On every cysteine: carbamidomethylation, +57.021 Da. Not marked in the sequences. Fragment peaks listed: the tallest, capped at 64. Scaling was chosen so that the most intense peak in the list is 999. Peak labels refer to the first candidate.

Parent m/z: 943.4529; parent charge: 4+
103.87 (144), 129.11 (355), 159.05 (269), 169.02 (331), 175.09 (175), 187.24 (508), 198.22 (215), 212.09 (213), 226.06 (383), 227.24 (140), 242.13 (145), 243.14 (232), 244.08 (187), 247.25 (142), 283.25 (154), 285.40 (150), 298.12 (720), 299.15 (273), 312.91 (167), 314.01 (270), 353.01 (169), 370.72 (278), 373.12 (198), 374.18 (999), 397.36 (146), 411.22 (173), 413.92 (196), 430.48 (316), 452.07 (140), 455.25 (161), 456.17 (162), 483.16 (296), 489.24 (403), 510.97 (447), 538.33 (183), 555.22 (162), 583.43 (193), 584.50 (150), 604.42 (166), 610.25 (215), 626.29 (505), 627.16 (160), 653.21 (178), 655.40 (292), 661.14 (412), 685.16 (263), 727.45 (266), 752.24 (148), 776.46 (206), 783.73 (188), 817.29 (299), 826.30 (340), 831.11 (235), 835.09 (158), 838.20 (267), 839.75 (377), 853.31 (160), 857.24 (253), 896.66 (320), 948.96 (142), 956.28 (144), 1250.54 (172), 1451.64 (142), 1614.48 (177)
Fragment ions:
mz,ion
175.09,y1 +R
374.18,y3 +QA
489.24,y4 +D
626.29,y5 +H
314.01,y5^2
826.30,y7 +VT
413.92,y7^2
661.14,y11^2
839.75,y14^2 +NGW
817.29,y21^3
187.24,b2 +VS
373.12,b4 +EG
430.48,b5 +G
169.02,b2-18
298.12,b3-18
727.45,y6 or b8
103.87,immonium M
159.05,immonium W
627.16,y5 13C
Peptide candidates:
  VSEGGPAEIAGLQIGDKIMQVNGWDM(+15.99)TMVTHDQAR (0.45)
  VSEGGPAEIAGLQIGDKIMQVNGWDMTM(+15.99)VTHDQAR (0.30)
  VSEGGPAEIAGLQIGDKIM(+15.99)QVNGWDMTMVTHDQAR (0.10)
Precursor neutral mass: 3769.782 Da

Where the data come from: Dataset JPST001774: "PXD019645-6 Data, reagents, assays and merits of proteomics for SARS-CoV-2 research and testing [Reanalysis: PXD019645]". The data also support Vero E6 genome annotation and spectral libraries for DIA and PRM assays of viral proteins. Protease used: trypsin. The instrument used was Orbitrap Fusion Lumos. Fragments were measured at unit resolution, so match them within 0.5 m/z.